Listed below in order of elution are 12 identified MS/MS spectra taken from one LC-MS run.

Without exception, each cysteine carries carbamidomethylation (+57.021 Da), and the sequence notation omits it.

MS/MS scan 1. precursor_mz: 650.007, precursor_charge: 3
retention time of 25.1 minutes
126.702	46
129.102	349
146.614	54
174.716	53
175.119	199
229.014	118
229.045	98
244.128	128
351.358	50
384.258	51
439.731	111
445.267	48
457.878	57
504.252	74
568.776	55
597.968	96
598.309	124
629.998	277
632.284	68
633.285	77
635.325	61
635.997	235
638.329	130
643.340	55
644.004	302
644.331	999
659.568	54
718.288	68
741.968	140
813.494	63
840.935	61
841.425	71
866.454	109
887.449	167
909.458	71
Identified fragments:
- y1 +R, 175.119
- y3 +NR, 445.267
- y7++, 439.731
- y8++ +E, 504.252
- y9++ +E, 568.776
- y10++ +E, 633.285
- b14++, 887.449
- prec-H2O+++, 644.004
- prec-NH3+++, 644.331
Proposed sequence: KRRELEEETNAFNRR 0.99
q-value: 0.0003 | Protein match: Septin-8 (SEPTIN8, Q92599) | Organism: Homo sapiens | Order taken from the database: K1-L5, T9-F12, N13-R14

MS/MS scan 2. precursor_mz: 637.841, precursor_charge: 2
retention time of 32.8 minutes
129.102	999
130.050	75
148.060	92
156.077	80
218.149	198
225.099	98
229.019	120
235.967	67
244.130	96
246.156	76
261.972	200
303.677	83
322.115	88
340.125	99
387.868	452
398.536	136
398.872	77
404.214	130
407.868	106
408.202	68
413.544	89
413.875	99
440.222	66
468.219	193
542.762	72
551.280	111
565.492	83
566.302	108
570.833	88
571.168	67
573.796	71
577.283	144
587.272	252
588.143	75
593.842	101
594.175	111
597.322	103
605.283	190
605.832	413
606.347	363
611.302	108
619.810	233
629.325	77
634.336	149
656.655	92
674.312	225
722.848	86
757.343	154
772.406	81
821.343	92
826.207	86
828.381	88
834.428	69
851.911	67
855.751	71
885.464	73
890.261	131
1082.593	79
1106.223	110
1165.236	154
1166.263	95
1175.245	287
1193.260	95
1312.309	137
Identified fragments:
- y2 +AK, 218.149
- y8, 834.428
- y11++ +PNT, 573.796
- b7, 772.406
- y1-H2O, 129.102
- prec-NH3++, 629.325
Proposed sequence: KPNTAM[Oxidation]LLGDAK 0.90
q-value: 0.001 | Protein match: NAD(P) transhydrogenase, mitochondrial (NNT, Q13423) | Organism: Homo sapiens | Order taken from the database: P2-T4, A5-L7, L8-D10, A11-K12

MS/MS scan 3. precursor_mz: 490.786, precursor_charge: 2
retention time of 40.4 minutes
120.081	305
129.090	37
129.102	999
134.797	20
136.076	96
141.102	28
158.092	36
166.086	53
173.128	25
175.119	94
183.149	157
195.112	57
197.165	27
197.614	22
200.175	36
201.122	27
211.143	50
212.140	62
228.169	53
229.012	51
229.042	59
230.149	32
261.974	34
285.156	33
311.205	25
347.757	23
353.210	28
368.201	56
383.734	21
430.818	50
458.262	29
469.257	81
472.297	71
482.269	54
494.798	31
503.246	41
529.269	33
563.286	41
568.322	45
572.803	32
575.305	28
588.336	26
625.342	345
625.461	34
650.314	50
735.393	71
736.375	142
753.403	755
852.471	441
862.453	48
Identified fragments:
- y1 +R, 175.119
- y3 +FF, 469.257
- y4 +V, 568.322
- y5 +G, 625.342
- y6 +Q, 753.403
- y7 +V, 852.471
- b2 +KV, 228.169
- y1-NH3, 158.092
- y6-NH3, 736.375
- b2-NH3, 211.143
- a2, 200.175
- prec-NH3++, 482.269
- VQG internal, 285.156
- imm(F), 120.081
Proposed sequence: KVQGVFFR 0.99
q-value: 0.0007 | Protein match: Acylphosphatase-1 (ACYP1, P07311) | Organism: Homo sapiens | Order taken from the database: none

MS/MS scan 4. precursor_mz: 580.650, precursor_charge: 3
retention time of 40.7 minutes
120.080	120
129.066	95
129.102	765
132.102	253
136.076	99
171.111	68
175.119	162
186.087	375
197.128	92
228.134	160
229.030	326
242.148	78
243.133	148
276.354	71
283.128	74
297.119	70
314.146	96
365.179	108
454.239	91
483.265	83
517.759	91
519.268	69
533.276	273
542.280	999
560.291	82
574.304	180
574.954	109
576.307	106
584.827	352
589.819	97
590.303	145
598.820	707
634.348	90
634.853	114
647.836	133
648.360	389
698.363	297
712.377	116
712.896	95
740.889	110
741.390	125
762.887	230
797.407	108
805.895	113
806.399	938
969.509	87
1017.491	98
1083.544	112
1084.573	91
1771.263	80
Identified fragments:
- y1 +I, 132.102
- b10, 969.509
- b11 +N, 1083.544
- b11++, 542.280
- b12++ +I, 598.820
- b13++ +V, 648.360
- b14++ +Q, 712.377
- b15++ +G, 740.889
- y2-H2O, 242.148
- y2-NH3, 243.133
- y16-H2O++, 797.407
- b5-NH3, 483.265
- b11-H2O++, 533.276
- b12-H2O++, 589.819
- b12-NH3++, 590.303
- QGQ internal, 314.146
- b15++ M+1, 741.390
Proposed sequence: KARGSPPTSSNIVQGQI 0.90
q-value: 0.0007 | Protein match: WD repeat-containing protein 7 (WDR7, Q9Y4E6) | Organism: Homo sapiens | Order taken from the database: K1-S10

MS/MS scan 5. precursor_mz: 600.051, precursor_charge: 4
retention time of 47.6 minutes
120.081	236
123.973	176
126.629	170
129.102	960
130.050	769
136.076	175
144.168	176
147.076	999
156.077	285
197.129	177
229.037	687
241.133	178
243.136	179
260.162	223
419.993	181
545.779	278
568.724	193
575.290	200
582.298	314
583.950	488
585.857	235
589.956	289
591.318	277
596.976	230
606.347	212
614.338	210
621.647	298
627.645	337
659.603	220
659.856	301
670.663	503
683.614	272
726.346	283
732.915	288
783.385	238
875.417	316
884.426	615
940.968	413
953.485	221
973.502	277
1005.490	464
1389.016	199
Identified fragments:
- y1 +Q, 147.076
- y2 +L, 260.162
- b13++, 783.385
- b15++ +TT, 884.426
- b15+++, 589.956
- b16++ +L, 940.968
- b16+++, 627.645
- b17++ +E, 1005.490
- b17+++, 670.663
- y1-NH3, 130.050
- y2-NH3, 243.136
- b2-H2O++, 120.081
- b15-H2O++, 875.417
Proposed sequence: KQTM[Oxidation]QVDEHARPQTTLEQLQ 0.90
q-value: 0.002 | Protein match: 3-ketoacyl-CoA thiolase, mitochondrial (ACAA2, P42765) | Organism: Homo sapiens | Order taken from the database: K1-Q13

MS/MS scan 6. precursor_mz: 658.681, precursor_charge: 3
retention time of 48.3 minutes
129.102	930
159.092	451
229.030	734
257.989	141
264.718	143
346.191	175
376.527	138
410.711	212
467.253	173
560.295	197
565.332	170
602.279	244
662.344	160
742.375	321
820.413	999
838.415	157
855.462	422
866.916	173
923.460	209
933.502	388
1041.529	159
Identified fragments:
- y5, 662.344
- y7 +GT, 820.413
- y7++, 410.711
- y8 +I, 933.502
- y8++, 467.253
- y9++ +W, 560.295
- y14++, 866.916
- y15++ +L, 923.460
- b6, 742.375
- b7 +L, 855.462
- b8 +W, 1041.529
- b7-NH3, 838.415
- imm(W), 159.092
Proposed sequence: KLEQDQLWIGTKERTE 0.90
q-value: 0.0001 | Protein match: Ubiquitin domain-containing protein UBFD1 (UBFD1, O14562) | Organism: Homo sapiens | Order taken from the database: E3-Q6, G10-T11, K12-E16

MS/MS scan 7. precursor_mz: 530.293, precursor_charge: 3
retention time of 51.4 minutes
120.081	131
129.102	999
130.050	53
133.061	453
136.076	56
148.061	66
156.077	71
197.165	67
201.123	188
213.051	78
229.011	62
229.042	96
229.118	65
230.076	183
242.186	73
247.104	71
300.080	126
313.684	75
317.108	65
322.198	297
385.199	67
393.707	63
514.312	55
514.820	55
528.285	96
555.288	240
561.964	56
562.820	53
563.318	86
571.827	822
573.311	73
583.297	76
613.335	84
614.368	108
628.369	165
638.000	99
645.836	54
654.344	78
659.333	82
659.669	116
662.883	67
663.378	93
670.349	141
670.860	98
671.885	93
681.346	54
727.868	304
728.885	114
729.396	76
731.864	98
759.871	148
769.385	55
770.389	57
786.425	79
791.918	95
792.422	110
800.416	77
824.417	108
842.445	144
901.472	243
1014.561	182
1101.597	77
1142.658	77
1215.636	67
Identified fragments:
- y1 +N, 133.061
- y2 +N, 247.104
- b2 +KL, 242.186
- b9++, 514.312
- b10 +D, 1142.658
- b10++, 571.827
- b11++ +L, 628.369
- b12++ +S, 671.885
- y2-NH3, 230.076
- y3-NH3, 317.108
- b10-H2O++, 562.820
- b10-NH3++, 563.318
- b12-H2O++, 662.883
- b12-NH3++, 663.378
Proposed sequence: KLTSNLRTIDLSNN 0.90
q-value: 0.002 | Protein match: Leucine-rich repeat-containing protein 57 (LRRC57, Q8N9N7) | Organism: Homo sapiens | Order taken from the database: K1-L2, T3-I9

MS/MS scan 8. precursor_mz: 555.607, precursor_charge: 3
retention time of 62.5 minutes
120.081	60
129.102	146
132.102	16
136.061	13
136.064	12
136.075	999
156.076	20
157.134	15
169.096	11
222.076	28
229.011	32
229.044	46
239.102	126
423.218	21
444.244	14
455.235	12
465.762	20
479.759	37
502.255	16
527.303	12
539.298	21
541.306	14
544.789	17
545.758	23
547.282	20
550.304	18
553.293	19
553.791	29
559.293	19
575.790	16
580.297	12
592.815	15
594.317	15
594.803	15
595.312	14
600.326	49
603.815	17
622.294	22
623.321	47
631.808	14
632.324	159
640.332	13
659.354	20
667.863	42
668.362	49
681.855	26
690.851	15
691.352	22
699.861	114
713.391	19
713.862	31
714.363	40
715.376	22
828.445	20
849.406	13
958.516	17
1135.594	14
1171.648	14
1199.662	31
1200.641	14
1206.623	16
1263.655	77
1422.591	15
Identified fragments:
- y2 +YG, 239.102
- b7++, 423.218
- b8 +I, 958.516
- b8++, 479.759
- b9++ +F, 553.293
- b10 +T, 1206.623
- b10++, 603.815
- b11 +G, 1263.655
- b11++, 632.324
- b12++ +Y, 713.862
- b9-NH3++, 544.789
- b10-H2O++, 594.803
- b10-NH3++, 595.312
- b11-H2O++, 623.321
- imm(F), 120.081
- imm(Y), 136.075
- b12++ M+1, 714.363
Proposed sequence: KNM[Oxidation]EVRAIFTGYYG 0.90
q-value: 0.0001 | Protein match: 2',3'-cyclic-nucleotide 3'-phosphodiesterase (CNP, P09543) | Organism: Homo sapiens | Order taken from the database: K1-A7, Y13-G14

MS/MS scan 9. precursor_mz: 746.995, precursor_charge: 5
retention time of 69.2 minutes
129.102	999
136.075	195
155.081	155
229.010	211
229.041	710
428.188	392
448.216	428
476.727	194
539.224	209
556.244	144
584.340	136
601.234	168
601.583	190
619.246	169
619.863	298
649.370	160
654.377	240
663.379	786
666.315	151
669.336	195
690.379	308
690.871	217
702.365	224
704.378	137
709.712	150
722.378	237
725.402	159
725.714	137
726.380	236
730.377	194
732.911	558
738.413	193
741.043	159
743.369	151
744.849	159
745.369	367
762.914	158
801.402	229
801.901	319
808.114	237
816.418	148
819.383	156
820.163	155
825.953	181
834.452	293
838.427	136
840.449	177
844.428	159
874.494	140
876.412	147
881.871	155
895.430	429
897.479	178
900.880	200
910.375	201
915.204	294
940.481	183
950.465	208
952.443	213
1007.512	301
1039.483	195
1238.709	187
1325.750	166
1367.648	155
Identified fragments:
- y5, 428.188
- y6 +Q, 556.244
- y7 +L, 669.336
- y9 +PE, 895.430
- y9++, 448.216
- y10 +G, 952.443
- y10++, 476.727
- y11 +S, 1039.483
- b12++, 584.340
- b13 +A, 1238.709
- b13++, 619.863
- b14 +S, 1325.750
- b14++, 663.379
- b18++, 834.452
- b28+++, 874.494
- y6-NH3, 539.224
- b14-H2O++, 654.377
- b18-NH3++, 825.953
Proposed sequence: KTVIRLPSGSGAASPTGSAVDIRAGAISASGPELQGAGHS 0.90
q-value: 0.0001 | Protein match: Neuroblast differentiation-associated protein AHNAK (AHNAK, Q09666) | Organism: Homo sapiens | Order taken from the database: K1-A12, P15-S18, A19-S28, P32-E33, G36-S40

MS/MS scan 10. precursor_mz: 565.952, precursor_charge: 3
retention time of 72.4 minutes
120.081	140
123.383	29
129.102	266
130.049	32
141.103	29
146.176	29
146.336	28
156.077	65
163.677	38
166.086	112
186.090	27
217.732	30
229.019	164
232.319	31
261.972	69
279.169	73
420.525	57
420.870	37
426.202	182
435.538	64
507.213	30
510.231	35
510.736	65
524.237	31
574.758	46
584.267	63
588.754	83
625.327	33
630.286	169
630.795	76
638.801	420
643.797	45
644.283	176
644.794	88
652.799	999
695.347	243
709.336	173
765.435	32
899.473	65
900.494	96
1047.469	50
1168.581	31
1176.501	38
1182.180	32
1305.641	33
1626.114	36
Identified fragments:
- y1 +F, 166.086
- y2 +L, 279.169
- b8++, 510.736
- b9++ +F, 584.267
- b10++ +H, 652.799
- b11++ +I, 709.336
- b4-NH3, 426.202
- b10-H2O++, 643.797
- b10-NH3++, 644.283
- imm(F), 120.081
Proposed sequence: KEGQCNFRFHILF 0.90
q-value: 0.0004 | Protein match: Neural cell adhesion molecule L1 (L1CAM, P32004) | Organism: Homo sapiens | Order taken from the database: K1-R8

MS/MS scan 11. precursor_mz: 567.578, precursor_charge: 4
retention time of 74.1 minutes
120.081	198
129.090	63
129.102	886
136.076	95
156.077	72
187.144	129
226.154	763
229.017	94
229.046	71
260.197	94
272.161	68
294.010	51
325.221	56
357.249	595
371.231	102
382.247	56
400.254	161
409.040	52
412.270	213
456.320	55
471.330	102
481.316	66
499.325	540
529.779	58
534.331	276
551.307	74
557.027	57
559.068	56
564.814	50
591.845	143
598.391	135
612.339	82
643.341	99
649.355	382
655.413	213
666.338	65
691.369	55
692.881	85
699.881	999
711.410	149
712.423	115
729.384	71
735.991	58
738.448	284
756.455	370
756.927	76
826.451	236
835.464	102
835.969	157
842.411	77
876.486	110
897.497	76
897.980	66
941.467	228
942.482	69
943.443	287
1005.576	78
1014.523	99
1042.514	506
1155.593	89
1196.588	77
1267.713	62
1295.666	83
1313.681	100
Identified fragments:
- y2 +KL, 260.197
- y3 +P, 357.249
- y4 +V, 456.320
- y9++, 534.331
- y10++ +D, 591.845
- y11++ +D, 649.355
- y12++ +T, 699.881
- y15++ +GTI, 835.464
- b4, 400.254
- b5 +V, 499.325
- b6 +V, 598.391
- b7 +G, 655.413
- b8 +T, 756.455
- y12-NH3++, 691.369
- y15-H2O++, 826.451
- y16-NH3++, 876.486
- b4-H2O, 382.247
- b5-H2O, 481.316
- b8-H2O, 738.448
- b17-H2O++, 897.497
- b17-NH3++, 897.980
- a5, 471.330
- PK internal, 226.154
- TAV internal, 272.161
- VPK internal, 325.221
- TAVV internal, 371.231
- y15++ M+1, 835.969
Proposed sequence: KTAVVVGTITDDVRVQEVPKL 0.99
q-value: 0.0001 | Protein match: Large ribosomal subunit protein eL18 (RPL18, Q07020) | Organism: Homo sapiens | Order taken from the database: K1-V4, V13-E17, K20-L21

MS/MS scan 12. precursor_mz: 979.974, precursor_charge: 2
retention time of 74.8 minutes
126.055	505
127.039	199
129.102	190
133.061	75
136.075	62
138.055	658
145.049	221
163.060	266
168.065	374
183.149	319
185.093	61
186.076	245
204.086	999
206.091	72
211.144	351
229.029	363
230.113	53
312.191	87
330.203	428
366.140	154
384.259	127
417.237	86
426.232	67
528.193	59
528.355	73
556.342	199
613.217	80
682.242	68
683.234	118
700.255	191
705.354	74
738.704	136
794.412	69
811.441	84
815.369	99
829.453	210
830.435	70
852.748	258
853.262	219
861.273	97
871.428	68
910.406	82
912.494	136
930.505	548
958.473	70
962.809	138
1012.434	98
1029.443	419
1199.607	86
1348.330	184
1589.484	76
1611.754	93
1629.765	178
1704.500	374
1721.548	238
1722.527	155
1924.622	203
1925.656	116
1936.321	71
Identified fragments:
- y3 +PIT, 330.203
- y4 +S, 417.237
- y10, 1029.443
- b5, 556.342
- b7 +SW, 829.453
- b8 +T, 930.505
- b11 +PGD, 1199.607
- b15, 1629.765
- b15++, 815.369
- y3-H2O, 312.191
- y10-NH3, 1012.434
- b4-NH3, 426.232
- b7-H2O, 811.441
- b8-H2O, 912.494
- b15-H2O, 1611.754
- PGDDNN internal, 613.217
Proposed sequence: KSVQLSWTPGDDNNSPIT 0.90
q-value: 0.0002 | Protein match: Neuronal cell adhesion molecule (NRCAM, Q92823) | Organism: Homo sapiens | Order taken from the database: K1-L5, S6-W7, P9-D11, D12-N14, P16-T18

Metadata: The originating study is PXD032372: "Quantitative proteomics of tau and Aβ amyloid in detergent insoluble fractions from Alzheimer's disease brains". Sample species: Homo sapiens. Sample conditions: material: frontal cortex; clinical group: Alzheimer's disease. Digest: Lys-N. Spectra from Orbitrap Eclipse, fragmentation method HCD.